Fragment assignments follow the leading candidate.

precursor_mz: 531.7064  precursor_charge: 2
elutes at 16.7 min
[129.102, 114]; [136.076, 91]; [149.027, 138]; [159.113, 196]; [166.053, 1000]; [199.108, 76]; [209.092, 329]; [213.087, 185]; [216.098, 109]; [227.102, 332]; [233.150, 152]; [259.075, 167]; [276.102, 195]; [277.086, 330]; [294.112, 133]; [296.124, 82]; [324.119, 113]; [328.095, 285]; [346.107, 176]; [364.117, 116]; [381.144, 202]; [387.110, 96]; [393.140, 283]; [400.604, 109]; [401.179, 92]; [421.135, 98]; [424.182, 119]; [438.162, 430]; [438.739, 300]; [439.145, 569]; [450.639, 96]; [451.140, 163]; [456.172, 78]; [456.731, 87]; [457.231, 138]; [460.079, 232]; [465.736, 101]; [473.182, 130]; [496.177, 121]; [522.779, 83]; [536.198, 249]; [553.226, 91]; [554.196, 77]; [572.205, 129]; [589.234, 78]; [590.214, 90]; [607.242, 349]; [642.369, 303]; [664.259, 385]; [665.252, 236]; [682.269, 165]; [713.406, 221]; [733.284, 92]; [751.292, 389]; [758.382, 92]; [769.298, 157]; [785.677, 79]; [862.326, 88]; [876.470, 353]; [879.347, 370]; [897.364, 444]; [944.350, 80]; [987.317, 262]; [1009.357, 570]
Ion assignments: {"166.053": "y_1", "199.108": "internal PE-CO", "209.092": "b_2-NH3", "213.087": "internal PD", "216.098": "internal SQ", "227.102": "internal PE", "276.102": "y_2-H2O", "277.086": "y_2-NH3", "294.112": "y_2", "324.119": "b_3-NH3", "364.117": "y_3-NH3", "381.144": "y_3", "438.162": "b_4-H2O", "439.145": "b_4-NH3", "456.172": "b_4", "536.198": "b_5-NH3", "553.226": "b_5", "589.234": "y_5-H2O", "590.214": "y_5-NH3", "607.242": "y_5", "664.259": "b_6-H2O", "682.269": "b_6", "751.292": "b_7-H2O", "769.298": "b_7", "879.347": "b_8-H2O", "897.364": "b_8"}
Proposed peptide: QPDDPESQM(+15.99)
Reliability: very high, 99%
Modified residues: oxidation on M9; Formula: C41H63N11O20S; Theoretical neutral mass: 1061.3972 Da; Intensity explained: 53%; Observed mass: 1061.398 Da

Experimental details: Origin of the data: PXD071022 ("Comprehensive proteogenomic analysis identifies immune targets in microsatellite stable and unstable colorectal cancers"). The sample originates from Homo sapiens. Experimental condition: material: primary tumor tissue (large intestine); clinical group: colorectal adenocarcinoma; extract: HLA class I peptides (W6/32 immunoprecipitation). The samples were not digested with a protease. Instrument of acquisition: Orbitrap Ascend.